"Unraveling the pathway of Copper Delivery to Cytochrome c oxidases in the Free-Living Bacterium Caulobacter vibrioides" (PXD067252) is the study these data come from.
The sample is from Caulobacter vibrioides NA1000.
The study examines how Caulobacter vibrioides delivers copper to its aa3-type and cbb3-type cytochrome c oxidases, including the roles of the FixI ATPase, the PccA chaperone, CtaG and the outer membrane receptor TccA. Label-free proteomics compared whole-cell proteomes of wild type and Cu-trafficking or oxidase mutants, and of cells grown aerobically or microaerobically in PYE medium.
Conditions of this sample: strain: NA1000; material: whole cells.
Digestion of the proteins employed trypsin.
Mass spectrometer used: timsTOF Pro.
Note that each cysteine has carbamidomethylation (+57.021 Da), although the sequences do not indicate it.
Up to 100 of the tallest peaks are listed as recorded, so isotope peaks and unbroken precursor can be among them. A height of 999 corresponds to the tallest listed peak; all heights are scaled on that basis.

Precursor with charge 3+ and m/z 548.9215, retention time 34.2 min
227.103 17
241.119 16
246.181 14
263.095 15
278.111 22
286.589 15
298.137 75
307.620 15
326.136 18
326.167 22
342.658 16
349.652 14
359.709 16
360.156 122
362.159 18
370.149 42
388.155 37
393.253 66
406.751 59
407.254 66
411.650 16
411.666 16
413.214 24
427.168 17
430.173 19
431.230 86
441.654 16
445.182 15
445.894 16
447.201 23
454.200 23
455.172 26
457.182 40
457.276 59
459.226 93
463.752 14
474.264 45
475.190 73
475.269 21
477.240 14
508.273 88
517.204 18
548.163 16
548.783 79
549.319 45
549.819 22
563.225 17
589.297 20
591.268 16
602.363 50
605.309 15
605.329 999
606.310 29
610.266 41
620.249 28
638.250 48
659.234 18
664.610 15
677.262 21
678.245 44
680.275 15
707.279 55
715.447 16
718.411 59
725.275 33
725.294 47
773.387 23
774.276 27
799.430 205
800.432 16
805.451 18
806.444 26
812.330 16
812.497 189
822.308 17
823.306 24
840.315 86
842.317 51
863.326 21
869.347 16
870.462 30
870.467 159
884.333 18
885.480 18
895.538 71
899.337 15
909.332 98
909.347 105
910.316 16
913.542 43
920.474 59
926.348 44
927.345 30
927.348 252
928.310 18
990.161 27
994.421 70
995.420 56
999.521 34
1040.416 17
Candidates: {"YSHSYSDSLPDFVK": "firm"}
Mods: none
Theoretical neutral mass: 1643.7468 Da
Intensity explained: 49%
From protein: Acetolactate synthase (CCNA_02185, A0A0H3CA17)
Taxon: Caulobacter vibrioides
Measured neutral mass: 1643.743 Da
Fragment ions:
246.181  y2
359.709  y6++
360.156  internal PDF
370.149  b3-H2O
388.155  b3
393.253  y3
411.650  b7-H2O++
447.201  a4
455.172  b8-H2O++
457.182  b4-H2O
459.226  internal PDFV
475.190  b4
508.273  y4
605.329  y5
610.266  a5
620.249  b5-H2O
638.250  b5
707.279  b6-H2O
718.411  y6
725.294  b6
805.451  y7
822.308  b7-H2O
840.315  b7
909.332  b8-H2O
920.474  y8
927.348  b8
1040.416  b9